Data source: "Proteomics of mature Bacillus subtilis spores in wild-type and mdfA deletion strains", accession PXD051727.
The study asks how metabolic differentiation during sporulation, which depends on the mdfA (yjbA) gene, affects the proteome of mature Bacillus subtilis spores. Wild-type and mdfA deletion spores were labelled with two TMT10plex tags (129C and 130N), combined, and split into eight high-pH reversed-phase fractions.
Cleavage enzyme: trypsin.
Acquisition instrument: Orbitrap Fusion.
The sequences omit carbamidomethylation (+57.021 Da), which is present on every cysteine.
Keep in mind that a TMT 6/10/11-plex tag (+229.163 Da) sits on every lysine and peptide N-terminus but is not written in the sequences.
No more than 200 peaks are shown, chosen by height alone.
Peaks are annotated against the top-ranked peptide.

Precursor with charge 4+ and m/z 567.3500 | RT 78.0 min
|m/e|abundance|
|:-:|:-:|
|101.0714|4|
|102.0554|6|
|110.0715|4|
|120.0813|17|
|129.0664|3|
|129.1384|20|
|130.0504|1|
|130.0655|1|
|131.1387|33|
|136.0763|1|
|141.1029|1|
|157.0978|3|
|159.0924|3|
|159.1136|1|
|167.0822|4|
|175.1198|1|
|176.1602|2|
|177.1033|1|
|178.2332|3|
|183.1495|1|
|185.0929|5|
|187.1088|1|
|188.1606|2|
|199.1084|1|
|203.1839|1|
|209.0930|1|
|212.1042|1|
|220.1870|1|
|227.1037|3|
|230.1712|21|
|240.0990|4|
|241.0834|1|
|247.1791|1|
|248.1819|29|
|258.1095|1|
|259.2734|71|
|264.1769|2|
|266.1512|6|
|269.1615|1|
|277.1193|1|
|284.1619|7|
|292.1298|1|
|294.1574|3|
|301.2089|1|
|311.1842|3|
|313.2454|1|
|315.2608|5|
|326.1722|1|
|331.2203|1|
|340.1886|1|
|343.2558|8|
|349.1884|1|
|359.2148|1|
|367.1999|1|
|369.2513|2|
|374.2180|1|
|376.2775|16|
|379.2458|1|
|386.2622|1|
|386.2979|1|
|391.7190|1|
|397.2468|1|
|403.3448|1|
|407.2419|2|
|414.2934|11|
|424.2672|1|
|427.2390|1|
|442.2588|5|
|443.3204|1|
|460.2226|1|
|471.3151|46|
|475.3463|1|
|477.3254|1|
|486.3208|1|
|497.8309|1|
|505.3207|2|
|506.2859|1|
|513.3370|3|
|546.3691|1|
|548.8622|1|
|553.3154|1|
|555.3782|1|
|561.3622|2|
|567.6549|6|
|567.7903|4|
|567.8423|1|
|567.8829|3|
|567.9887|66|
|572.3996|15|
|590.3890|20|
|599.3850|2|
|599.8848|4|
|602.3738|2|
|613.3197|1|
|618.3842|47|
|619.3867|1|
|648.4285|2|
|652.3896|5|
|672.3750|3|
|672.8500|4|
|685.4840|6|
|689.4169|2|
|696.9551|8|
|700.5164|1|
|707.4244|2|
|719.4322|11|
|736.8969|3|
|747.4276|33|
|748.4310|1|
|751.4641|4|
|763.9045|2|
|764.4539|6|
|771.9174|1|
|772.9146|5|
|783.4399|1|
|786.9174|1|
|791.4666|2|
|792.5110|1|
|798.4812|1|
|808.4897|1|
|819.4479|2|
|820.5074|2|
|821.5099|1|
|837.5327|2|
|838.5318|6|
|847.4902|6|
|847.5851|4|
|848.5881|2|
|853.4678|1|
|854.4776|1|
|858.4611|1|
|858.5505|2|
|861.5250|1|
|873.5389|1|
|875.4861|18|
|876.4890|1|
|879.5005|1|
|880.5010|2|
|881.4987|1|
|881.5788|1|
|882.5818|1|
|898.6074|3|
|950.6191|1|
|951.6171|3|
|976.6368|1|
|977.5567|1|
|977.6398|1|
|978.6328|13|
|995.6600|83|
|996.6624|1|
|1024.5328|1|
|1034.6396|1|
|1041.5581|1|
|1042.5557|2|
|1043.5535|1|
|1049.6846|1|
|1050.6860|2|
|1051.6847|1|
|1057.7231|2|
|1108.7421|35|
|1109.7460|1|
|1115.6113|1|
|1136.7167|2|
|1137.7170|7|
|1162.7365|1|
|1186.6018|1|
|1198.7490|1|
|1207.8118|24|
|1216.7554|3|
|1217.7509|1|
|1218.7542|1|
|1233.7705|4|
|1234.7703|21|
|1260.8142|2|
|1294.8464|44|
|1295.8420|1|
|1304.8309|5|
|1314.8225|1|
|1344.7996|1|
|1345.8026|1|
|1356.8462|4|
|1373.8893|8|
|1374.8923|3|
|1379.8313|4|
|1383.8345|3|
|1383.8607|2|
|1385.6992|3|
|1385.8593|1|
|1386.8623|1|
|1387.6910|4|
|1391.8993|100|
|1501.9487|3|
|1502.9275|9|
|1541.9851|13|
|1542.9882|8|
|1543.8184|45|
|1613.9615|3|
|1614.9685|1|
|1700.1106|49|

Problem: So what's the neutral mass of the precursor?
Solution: The m/z less the proton mass (1.00728), all multiplied by 4, is 2265.371 Da.

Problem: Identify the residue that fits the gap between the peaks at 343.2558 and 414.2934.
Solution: The separation is 71.0376, consistent with alanine (A) at residue mass 71.0371.

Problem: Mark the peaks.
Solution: y1 +K 376.28 | y2 +V 475.35 | y3 +P 572.40 | y4 +L 685.48 | y6 +GR 898.61 | y7 +P 995.66 | y8 +L 1108.74 | y9 +V 1207.81 | y10 +S 1294.85 | y11 +P 1391.90 | b1 +L 343.26 | b2 +A 414.29 | b3 +G 471.32 | b4 +F 618.38 | b5 +E 747.43 | b6 +Q 875.49 | y3-17 555.38 | y6-17 881.58 | y7-17 978.63 | y11-18 1373.89 | y12-18 1501.95 | y12-17 1502.93 | b6-17 858.46 | b8-18 1041.56 | a1 315.26 | a2 386.30 | a3 443.32 | a4 590.39 | a5 719.43 | a6 847.49 | int AG 129.07 | int PS-28 157.10 | int SV-28 159.11 | int PS-18 167.08 | int PS 185.09 | int SV 187.11 | int EQ-18 240.10 | int EQ 258.11 | int PSV-18 266.15 | int FE 277.12 | int PSV 284.16 | int PGR 311.18 | int PSVL 397.25 | int LPGR 424.27 | immonium Q 101.07 | immonium E 102.06 | immonium F 120.08 | intact tag 230.17 | reporter 129.14 | reporter 131.14 | b4 M+1 619.39 | b5 M+1 748.43 | b6 M+1 876.49 | y6-17 M+1 882.58 | y7 M+1 996.66 | y8 M+1 1109.75 | y10 M+1 1295.84 | y11-18 M+1 1374.89

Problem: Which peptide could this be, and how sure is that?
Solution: LAGFEQPSVLPGRLPVK
Probability correct: 99%